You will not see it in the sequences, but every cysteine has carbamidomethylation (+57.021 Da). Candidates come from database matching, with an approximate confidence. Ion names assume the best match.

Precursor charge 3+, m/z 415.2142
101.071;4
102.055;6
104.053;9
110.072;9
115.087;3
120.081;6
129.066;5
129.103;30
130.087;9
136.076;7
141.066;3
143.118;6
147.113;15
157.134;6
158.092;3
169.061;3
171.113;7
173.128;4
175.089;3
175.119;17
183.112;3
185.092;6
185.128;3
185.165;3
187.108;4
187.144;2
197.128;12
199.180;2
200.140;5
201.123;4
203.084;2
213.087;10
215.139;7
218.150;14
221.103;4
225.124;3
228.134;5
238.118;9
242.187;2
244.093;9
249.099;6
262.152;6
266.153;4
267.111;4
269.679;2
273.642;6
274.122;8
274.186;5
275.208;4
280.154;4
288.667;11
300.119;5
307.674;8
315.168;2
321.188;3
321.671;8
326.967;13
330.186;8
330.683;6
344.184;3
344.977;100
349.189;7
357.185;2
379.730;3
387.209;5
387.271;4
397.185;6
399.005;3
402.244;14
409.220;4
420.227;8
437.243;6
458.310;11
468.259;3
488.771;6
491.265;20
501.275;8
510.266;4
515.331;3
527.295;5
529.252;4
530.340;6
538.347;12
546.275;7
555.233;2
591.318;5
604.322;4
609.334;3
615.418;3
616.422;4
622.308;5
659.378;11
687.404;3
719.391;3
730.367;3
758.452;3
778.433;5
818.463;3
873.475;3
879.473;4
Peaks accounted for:
a1: 102.055
immonium M: 104.053
immonium H: 110.072
y1-H2O: 129.103
y1-NH3: 130.087
y1: 147.113
y2-H2O: 200.140
y2-NH3: 201.123
y2: 218.150
b2-H2O: 249.099
b2: 267.111
y3: 349.189
y4: 420.227
y5: 491.265
b5-H2O: 604.322
y6: 622.308
Proposed sequence: EHKNLMAAMAK
Match confidence: 99%
Mods: none
Calculated monoisotopic mass: 1242.6213 Da
Precursor error: -0.4 ppm
Share of listed intensity explained: 22%
Cleavages seen: 7 of 10
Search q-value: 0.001
Taxon: Vibrio cholerae
Measured neutral mass: 1242.621 Da

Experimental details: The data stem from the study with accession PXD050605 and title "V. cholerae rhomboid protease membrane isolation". Sample species: Vibrio cholerae O1 biovar El Tor str. N16961. Recorded for this sample: strain: N16961; material: membrane fraction; fraction: gel band 10. The peptides result from digestion with trypsin. Instrument = Orbitrap Fusion Lumos.